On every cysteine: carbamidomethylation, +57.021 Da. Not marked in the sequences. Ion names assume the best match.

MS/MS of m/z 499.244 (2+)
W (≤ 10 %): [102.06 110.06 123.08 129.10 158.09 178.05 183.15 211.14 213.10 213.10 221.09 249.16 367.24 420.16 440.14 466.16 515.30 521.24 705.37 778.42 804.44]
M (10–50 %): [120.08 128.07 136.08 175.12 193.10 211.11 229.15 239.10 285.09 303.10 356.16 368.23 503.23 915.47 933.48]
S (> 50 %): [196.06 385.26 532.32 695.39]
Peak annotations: 175.12 y1 +R | 385.26 y3 +PI | 532.32 y4 +F | 695.39 y5 +Y | 303.10 b2 +(+26.02)-EM(+15.99) | 466.16 b3 +Y | 158.09 y1-17 | 367.24 y3-18 | 368.23 y3-17 | 515.30 y4-17 | 778.42 y6-64 | 239.10 b2-64 | 285.09 b2-18 | 128.07 a1 | 183.15 int PI-28 | 211.14 int PI | 102.06 immonium E | 120.08 immonium F | 136.08 immonium Y
Proposed peptide: (+26.02)-EM(+15.99)YFPIR - 0.45 or (+26.02)-EM(+15.99)YFPLR - 0.45
Mass alone cannot separate the I and L versions.

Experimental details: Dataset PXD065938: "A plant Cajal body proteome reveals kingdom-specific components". Sample species: Nicotiana benthamiana. Experimental condition: material: leaf; extract: streptavidin-enriched biotinylated proteins; treatment: biotin labelling; method: Q Exactive HF, top7; pooled peak list. The proteins were cleaved with trypsin. Where isotope peaks gave a fragment's charge, it was converted to its singly charged m/z.